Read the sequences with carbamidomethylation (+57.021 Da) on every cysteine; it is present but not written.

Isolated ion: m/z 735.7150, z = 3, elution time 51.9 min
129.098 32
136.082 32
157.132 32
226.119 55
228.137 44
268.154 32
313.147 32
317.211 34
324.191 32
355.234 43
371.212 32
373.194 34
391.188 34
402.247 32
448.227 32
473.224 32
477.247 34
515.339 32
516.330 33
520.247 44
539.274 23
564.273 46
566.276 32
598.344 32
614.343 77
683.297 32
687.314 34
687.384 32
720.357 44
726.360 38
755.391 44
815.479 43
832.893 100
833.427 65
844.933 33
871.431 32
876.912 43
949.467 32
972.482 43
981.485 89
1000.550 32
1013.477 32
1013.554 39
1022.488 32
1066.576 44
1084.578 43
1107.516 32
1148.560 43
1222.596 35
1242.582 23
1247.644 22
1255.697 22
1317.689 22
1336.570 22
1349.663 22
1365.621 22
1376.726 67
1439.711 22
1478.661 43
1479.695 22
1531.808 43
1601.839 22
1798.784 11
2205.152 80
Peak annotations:
832.893: y14^2
981.485: y17-17^2
2205.152: parent
720.357: y12^2
355.234: b3
815.479: y7
1084.578: y10-64
1148.560: y10
515.339: y4
371.212: y6-17^2
402.247: y3
566.276: y10-17^2
539.274: y9^2
1439.711: y12
Rank 1: LLQVSPQYQADM[+15.9949]GKDLLNR
Certainty: 90%
Other candidates: none
Mods: oxidation on M12
Molecular formula: C95H157N27O31S
Calculated mass: 2204.1260 Da
Mass error: -1.3 ppm
Share of listed intensity explained: 27%
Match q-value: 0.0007
Observed mass: 2204.123 Da
Residues the ladder does not order: L1-Q3, V4-S5, P6-Q7, Y8-Q9, D11-M12, G13-D15, L17-R19

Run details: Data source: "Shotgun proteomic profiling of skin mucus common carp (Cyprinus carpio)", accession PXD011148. Species sampled: Cyprinus carpio. The protein sample was treated with trypsin for digestion. For these measurements the instrument was TripleTOF 5600.